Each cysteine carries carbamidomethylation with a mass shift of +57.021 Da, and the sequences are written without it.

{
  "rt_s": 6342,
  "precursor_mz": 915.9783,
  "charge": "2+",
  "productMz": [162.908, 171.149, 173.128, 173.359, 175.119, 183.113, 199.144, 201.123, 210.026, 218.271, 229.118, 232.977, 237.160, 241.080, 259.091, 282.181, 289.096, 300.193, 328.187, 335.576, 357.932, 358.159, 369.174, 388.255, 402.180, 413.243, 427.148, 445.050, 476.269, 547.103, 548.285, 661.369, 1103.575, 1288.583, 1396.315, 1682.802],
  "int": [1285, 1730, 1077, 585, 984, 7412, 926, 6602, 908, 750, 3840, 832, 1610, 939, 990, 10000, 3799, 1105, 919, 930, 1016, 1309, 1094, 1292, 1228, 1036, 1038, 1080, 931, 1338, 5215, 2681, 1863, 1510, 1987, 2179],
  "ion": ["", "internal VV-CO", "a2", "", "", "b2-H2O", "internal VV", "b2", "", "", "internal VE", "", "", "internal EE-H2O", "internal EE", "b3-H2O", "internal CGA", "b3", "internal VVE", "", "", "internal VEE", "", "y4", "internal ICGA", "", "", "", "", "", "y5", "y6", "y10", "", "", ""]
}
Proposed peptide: VTVVEEADVVEICGALK
Confidence: fairly confident, 90%
Other candidates: none found
Calculated mass: 1829.9445 Da
Cleavages seen: 6 of 16
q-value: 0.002
Order taken from the database: V1-T2, V4-A7, D8-E11, G14-K17

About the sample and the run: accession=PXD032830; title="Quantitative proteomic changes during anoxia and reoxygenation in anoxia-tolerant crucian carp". Experimental condition: organism: Carassius carassius. Digestion protease: trypsin. MS/MS acquired on Q Exactive.